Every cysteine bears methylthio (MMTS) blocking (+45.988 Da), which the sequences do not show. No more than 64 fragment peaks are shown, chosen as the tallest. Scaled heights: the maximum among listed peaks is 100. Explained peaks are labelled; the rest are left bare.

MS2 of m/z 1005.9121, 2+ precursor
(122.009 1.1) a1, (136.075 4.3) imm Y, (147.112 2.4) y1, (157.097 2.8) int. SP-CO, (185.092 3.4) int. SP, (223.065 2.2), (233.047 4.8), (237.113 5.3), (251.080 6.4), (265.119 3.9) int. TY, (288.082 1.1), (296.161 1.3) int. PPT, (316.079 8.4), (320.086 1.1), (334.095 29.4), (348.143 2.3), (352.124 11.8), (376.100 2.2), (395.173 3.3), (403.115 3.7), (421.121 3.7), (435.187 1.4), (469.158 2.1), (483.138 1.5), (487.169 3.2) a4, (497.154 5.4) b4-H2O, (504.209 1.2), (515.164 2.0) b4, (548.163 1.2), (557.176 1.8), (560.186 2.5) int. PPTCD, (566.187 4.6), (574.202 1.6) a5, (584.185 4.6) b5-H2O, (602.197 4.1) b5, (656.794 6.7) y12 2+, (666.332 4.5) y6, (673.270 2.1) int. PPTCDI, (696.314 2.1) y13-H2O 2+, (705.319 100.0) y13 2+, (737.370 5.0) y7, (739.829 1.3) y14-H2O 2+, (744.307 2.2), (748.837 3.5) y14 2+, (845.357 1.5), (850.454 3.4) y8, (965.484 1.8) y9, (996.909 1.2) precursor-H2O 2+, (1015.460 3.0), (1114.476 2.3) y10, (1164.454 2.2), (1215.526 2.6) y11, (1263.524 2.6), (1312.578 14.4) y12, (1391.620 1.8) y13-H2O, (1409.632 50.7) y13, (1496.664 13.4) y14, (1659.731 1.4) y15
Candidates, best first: {"CTTYSPPTCDIATGLCVK": "99%"}
PTMs: only the fixed ones
Elemental formula: C82H135N19O27S6
Precursor error: -0.1 ppm
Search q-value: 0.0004

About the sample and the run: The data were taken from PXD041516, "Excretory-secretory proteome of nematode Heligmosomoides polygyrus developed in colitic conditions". The analysed material came from Heligmosomoides polygyrus bakeri. The sample: material: excretory-secretory products; time: L4 stage (6 days post infection). Proteins were digested with trypsin. The mass spectrometer used for acquisition was LTQ Orbitrap Elite.